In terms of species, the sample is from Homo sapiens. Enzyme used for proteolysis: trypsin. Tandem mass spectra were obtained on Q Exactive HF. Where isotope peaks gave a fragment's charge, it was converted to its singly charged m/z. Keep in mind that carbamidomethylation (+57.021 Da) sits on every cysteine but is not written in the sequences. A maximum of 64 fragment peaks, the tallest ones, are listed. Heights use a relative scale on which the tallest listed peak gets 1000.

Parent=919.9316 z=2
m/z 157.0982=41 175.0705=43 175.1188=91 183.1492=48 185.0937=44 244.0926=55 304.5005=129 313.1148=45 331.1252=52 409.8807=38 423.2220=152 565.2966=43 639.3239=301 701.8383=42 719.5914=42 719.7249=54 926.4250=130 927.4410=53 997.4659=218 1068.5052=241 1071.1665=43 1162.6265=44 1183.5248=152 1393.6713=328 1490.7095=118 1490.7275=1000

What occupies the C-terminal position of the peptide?
R, arginine.

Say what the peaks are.
* 175.1188 = y1
* 639.3239 = y5
* 926.4250 = y8
* 997.4659 = y9
* 1068.5052 = y10
* 1183.5248 = y11
* 1393.6713 = y13
* 1490.7275 = y14
* 175.0705 = b2
* 244.0926 = b3-H2O
* 331.1252 = b4-H2O
* 423.2220 = int. PPID
* 565.2966 = int. PPIDAA

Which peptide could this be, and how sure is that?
{"SSSSPPIDAASAEPYGFR": "near certain"}

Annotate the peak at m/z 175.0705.
Ion b2 is the peak at m/z 175.0705: the first 2 residues (SS), charge 1+.

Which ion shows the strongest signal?
For m/z 1490.7275, the assignment is y14: the last 14 residues (PPIDAASAEPYGFR), charge 1+.

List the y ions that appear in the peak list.
y1, y5, y8, y9, y10, y11, y13 and y14.